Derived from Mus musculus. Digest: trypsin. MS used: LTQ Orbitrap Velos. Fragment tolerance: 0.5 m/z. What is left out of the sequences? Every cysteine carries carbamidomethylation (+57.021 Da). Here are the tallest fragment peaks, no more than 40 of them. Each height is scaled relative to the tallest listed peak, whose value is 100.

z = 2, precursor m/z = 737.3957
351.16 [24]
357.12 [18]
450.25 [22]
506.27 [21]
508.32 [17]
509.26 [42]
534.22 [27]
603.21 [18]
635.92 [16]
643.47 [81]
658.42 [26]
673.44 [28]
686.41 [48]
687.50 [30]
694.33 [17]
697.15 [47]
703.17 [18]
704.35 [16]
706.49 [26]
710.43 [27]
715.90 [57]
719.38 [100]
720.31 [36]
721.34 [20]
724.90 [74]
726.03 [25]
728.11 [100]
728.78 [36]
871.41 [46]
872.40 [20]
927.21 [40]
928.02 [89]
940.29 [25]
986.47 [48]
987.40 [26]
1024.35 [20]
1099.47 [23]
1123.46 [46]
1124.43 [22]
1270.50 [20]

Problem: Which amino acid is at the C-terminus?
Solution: K, lysine.

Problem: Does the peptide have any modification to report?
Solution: Negative.

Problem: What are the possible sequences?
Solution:
1) TSWLDGKHVVFGK (99%)

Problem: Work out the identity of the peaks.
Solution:
351.16,y3
450.25,y4
686.41,y6
871.41,y8
986.47,y9
1099.47,y10
643.47,y11++
603.21,b5
1024.35,b9
1123.46,b10
1270.50,b11
635.92,b11++
357.12,b3-H2O
728.11,precursor-H2O++
872.40,y8 iso1
987.40,y9 iso1
1124.43,b10 iso1

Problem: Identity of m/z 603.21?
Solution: The ion at m/z 603.21 is b5, corresponding to the first 5 residues (TSWLD), charge 1+.